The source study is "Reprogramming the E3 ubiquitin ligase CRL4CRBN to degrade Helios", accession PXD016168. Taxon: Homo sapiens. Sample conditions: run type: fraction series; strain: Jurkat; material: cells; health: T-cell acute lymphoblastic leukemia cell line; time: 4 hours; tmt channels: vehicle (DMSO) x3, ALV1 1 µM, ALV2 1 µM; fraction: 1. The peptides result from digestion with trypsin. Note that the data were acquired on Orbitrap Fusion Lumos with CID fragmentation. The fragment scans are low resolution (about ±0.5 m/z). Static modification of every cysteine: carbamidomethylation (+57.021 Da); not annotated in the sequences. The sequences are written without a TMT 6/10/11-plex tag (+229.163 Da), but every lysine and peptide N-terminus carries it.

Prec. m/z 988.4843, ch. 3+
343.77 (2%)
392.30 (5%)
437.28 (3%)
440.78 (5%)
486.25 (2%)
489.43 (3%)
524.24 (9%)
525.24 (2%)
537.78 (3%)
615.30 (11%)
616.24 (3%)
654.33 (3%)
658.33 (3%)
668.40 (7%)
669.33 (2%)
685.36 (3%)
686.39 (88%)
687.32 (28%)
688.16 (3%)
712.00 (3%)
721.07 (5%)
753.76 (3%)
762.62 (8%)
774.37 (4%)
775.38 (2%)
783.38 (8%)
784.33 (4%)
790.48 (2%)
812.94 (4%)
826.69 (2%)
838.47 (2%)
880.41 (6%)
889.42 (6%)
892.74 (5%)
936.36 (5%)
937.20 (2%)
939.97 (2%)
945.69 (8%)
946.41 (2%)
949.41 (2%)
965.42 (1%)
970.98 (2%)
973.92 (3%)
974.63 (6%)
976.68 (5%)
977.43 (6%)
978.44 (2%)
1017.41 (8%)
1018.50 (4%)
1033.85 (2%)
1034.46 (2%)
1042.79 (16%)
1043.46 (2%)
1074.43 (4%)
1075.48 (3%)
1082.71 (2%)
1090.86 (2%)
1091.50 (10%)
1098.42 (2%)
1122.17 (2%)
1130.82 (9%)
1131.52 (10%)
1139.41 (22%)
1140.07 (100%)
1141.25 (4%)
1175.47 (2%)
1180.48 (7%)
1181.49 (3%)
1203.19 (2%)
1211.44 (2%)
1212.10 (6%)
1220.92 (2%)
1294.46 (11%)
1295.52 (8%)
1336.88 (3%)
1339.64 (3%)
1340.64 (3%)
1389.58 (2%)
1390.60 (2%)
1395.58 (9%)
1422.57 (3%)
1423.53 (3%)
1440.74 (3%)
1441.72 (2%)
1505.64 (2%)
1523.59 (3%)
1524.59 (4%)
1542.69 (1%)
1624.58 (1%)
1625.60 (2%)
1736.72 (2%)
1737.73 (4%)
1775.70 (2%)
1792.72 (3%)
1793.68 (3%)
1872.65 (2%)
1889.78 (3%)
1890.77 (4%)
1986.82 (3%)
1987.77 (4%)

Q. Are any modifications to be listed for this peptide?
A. No reportable modification.

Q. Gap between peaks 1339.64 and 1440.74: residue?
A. The interval measures 101.10 and matches threonine (T), residue mass 101.05.

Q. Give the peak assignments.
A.
- y3, 437.28
- b2, 486.25
- y4, 524.24
- y4 M+1, 525.24
- b3, 615.30
- b3 M+1, 616.24
- a4, 658.33
- b4-H2O, 668.40
- b4, 686.39
- y5, 687.32
- y5 M+1, 688.16
- y6, 774.37
- y6 M+1, 775.38
- b5, 783.38
- b5 M+1, 784.33
- y13^2, 812.94
- b6, 880.41
- y7, 889.42
- b16^2, 973.92
- b7, 977.43
- b7 M+1, 978.44
- y8, 1017.41
- y8 M+1, 1018.50
- y18^2, 1042.79
- b8, 1074.43
- b8 M+1, 1075.48
- y19^2, 1091.50
- y20-NH3^2, 1131.52
- y20^2 or b19^2, 1139.41
- y9, 1180.48
- y9 M+1, 1181.49
- y10, 1294.46
- y10 M+1, 1295.52
- b11, 1339.64
- b11 M+1, 1340.64
- b23^2, 1395.58
- y11, 1422.57
- y11 M+1, 1423.53
- b12, 1440.74
- b12 M+1, 1441.72
- y12-H2O, 1505.64
- y12, 1523.59
- y15, 1792.72
- y15 M+1, 1793.68
- y16, 1889.78
- y16 M+1, 1890.77
- y17, 1986.82
- y17 M+1, 1987.77

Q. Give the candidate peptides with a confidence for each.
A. QQEAPPPPPPATTQNYQDSYSYVR
P(correct): 0.99

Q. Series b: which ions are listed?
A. b2, b3, b4, b5, b6, b7, b8, b11, b12, b16 and b23.

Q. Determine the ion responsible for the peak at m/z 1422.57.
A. You are looking at y11 at m/z 1422.57, which corresponds to the last 11 residues (QNYQDSYSYVR), charge 1+.